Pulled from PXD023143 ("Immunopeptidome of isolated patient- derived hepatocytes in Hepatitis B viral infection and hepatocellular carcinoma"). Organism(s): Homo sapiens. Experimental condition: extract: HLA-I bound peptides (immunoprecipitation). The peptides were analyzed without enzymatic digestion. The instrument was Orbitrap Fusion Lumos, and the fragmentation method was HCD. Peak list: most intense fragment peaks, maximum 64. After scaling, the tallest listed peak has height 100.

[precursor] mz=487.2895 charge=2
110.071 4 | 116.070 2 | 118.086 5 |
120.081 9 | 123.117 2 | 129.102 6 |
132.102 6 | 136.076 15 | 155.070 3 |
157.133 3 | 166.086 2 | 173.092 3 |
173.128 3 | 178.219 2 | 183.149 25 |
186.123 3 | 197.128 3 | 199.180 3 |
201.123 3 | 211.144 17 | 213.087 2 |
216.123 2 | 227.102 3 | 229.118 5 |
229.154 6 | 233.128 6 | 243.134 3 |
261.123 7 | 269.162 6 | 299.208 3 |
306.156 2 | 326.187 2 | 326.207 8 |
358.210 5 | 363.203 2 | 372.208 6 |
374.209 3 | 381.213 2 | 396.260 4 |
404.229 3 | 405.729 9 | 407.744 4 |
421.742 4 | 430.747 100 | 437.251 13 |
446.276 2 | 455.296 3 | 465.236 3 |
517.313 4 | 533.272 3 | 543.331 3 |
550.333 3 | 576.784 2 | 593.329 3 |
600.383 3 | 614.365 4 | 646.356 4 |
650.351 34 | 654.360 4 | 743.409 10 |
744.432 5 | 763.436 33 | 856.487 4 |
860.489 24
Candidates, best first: {"IPLGKFAEV": 0.99}
Elemental formula: C47H76N10O12
Calculated mass: 972.5644 Da
Share of listed intensity explained: 60%
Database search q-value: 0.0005
Organism: Homo sapiens
Observed mass: 972.564 Da
Peak identities: y1 = 118.086; imm F = 120.081; a2 = 183.149; GK internal = 186.123; b2 = 211.144; y2-H2O = 229.118; LGK internal = 299.208; PLGK internal = 396.260; GKFA internal = 404.229; y8-H2O(2+) = 421.742; y8(2+) = 430.747; LGKF internal = 446.276; y4 = 465.236; PLGKF internal = 543.331; y5 = 593.329; PLGKFA internal = 614.365; y6 = 650.351; y7 = 763.436; b8 = 856.487; y8 = 860.489